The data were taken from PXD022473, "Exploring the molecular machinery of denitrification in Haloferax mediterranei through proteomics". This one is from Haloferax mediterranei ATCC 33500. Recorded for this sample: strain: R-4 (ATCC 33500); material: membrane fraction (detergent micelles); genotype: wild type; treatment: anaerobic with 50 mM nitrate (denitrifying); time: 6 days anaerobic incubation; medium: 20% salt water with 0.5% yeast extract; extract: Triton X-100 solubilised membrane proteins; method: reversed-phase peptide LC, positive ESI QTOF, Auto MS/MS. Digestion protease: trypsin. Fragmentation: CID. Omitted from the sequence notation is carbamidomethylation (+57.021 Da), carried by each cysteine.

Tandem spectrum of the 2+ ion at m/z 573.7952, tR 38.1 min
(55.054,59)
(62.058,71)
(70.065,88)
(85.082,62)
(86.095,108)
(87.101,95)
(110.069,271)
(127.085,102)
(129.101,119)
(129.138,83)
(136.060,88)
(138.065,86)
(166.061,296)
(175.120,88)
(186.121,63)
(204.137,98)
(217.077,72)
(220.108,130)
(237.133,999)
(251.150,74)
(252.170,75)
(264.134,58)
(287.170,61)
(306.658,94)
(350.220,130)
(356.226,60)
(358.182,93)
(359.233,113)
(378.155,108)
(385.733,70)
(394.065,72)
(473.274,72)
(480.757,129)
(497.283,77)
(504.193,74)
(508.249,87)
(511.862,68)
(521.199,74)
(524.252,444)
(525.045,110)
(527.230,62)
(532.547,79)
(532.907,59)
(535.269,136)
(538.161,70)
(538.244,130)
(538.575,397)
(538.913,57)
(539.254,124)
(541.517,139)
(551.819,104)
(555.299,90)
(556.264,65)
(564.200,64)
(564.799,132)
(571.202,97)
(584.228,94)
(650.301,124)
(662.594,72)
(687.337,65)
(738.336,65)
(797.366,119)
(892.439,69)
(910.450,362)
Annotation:
ion	m/z
y(2) +GK	204.137
y(5) +TET	535.269
y(6) +D	650.301
y(7) +F	797.366
y(8) +L	910.450
y(9)(2+) +H	524.252
b(2) +VH	237.133
b(3) +L	350.220
b(4) +F	497.283
b(5)(2+) +D	306.658
y(1)-H2O	129.101
y(2)-H2O	186.121
y(3)-H2O	287.170
y(8)-H2O	892.439
precursor-H2O(2+)	564.799
internal HL	251.150
immonium L/I	86.095
immonium H	110.069
ID: VHLFDTETGK
Reliability: very high
Precursor error: +3.6 ppm
Matched intensity: 44%
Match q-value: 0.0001
Organism: Haloferax mediterranei
Measured neutral mass: 1145.576 Da
Order not shown by the fragments: T6-T8, G9-K10